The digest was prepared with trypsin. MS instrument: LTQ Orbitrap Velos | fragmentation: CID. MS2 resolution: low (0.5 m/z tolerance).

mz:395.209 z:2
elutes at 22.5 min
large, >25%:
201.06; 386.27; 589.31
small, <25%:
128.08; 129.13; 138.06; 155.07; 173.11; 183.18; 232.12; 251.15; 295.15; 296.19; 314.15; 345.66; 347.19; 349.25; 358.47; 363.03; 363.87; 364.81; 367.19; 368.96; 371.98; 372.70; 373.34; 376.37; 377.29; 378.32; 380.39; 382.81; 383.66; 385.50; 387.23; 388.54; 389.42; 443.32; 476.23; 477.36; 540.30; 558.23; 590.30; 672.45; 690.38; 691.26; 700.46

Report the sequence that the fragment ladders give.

Given a precursor m/z of 395.209 and a charge of 2+, the neutral mass equals 788.403 Da.

y ions, from the C-terminus, starting at water plus a proton (19.018):
y2 232.12: +213.10 = tentatively G + R, or N + V, order unknown
y3 347.19: +115.07 = D
y4 476.23: +129.04 = E
y5 589.31: +113.08 = L/I
y6 690.38: +101.07 = T
What is left from the last y ion to MH+: 99.03 = V

b ladder from the N-terminus, baseline proton = 1.007:
b2 201.06: +200.05 = tentatively A + E, or C + P, or L/I + S, or T + V, order unknown
b4 443.32: +242.26 = tentatively E + L/I, or K/Q + N, order unknown
b5 558.23: +114.91 = D
The whole peptide (MH+ - H2O) lies 213.17 above the last b ion, matching tentatively G + R, or N + V, order unknown

Result: VTLED[213.10], incomplete where a mass is shown. L = Leu or Ile.

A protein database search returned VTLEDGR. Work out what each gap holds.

- GR: calculated 213.123, observed 213.10
Calculated mass 788.403 Da; observed 788.403 Da.

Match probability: 98%
Explained peaks: 173.11 a2; 201.06 b2; 232.12 y2; 295.15 y5++; 296.19 b3-H2O; 345.66 y6++; 347.19 y3; 386.27 precursor-H2O++; 443.32 b4; 476.23 y4; 477.36 y4 isotope; 558.23 b5; 589.31 y5; 590.30 y5 isotope; 690.38 y6; 691.26 y6 isotope